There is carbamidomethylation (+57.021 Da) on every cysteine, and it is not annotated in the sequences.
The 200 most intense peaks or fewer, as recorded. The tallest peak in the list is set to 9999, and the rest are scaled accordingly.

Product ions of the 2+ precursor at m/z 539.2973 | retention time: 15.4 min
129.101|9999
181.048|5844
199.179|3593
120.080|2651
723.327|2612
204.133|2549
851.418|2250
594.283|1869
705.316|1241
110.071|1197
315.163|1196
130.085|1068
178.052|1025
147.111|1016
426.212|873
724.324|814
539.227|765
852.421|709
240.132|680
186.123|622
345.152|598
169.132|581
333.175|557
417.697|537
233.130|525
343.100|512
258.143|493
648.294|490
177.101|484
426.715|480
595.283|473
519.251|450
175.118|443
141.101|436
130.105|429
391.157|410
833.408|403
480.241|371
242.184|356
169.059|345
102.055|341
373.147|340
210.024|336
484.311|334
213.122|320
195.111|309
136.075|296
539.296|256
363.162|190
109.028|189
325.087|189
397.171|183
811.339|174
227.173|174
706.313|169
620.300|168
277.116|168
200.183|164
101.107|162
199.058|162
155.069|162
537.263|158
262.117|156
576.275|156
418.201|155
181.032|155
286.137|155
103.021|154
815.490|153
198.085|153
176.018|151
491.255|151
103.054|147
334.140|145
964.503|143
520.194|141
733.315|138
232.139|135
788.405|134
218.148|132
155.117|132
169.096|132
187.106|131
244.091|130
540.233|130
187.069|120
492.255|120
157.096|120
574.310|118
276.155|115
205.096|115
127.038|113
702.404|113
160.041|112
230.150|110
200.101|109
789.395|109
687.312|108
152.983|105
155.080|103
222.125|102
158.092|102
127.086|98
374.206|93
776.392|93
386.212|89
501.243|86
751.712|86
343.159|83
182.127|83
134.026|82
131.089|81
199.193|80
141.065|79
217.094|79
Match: LIKEGGFEGK [near certain, 99%]
Modified residues: none; Monoisotopic mass: 1076.5866 Da; Error: -6.1 ppm; Matched intensity: 68%; Source protein: BldKB, putative ABC transport system lipoprotein (bldKB, Q93IU2); Position in protein: 427-436; Organism: Streptomyces coelicolor; Observed mass: 1076.580 Da
Labelled peaks: 129.101 -> y1-H2O, 199.179 -> a2, 120.080 -> F immonium, 723.327 -> y7, 204.133 -> y2, 851.418 -> y8, 594.283 -> y6, 705.316 -> y7-H2O, 315.163 -> y3-H2O, 130.085 -> y1-NH3, 147.111 -> y1, 426.212 -> y8++, 724.324 -> y7 isotope, 852.421 -> y8 isotope, 240.132 -> internal-KE-H2O, 186.123 -> y2-H2O, 333.175 -> y3, 417.697 -> y8-NH3++, 258.143 -> internal-KE, 177.101 -> internal-GF-CO, 426.715 -> y8++ isotope, 595.283 -> y6 isotope, 519.251 -> y5-H2O, 130.105 -> y1-H2O isotope, 391.157 -> internal-EGGF, 833.408 -> y8-H2O, 480.241 -> y4, 242.184 -> internal-IK, 169.059 -> internal-EG-H2O, 102.055 -> E immonium, 484.311 -> b4, 539.296 -> precursor++, 227.173 -> b2, 706.313 -> y7-H2O isotope, 277.116 -> internal-FE, 200.183 -> a2 isotope, 101.107 -> K immonium, 537.263 -> y5, 262.117 -> internal-GGF, 576.275 -> y6-H2O, 418.201 -> y8-NH3++ isotope, 964.503 -> y9, 187.106 -> y2-NH3, 244.091 -> internal-EGG, 187.069 -> internal-EG, 205.096 -> internal-GF, 230.150 -> internal-KE-CO, 131.089 -> y1-NH3 isotope

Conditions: The sample derives from Streptomyces coelicolor A3(2). Experimental condition: strain: A3(2); material: 70S ribosome fraction; genotype: wild type; treatment: untreated. Digestion of the proteins employed trypsin. Run on Q Exactive, fragmented with HCD.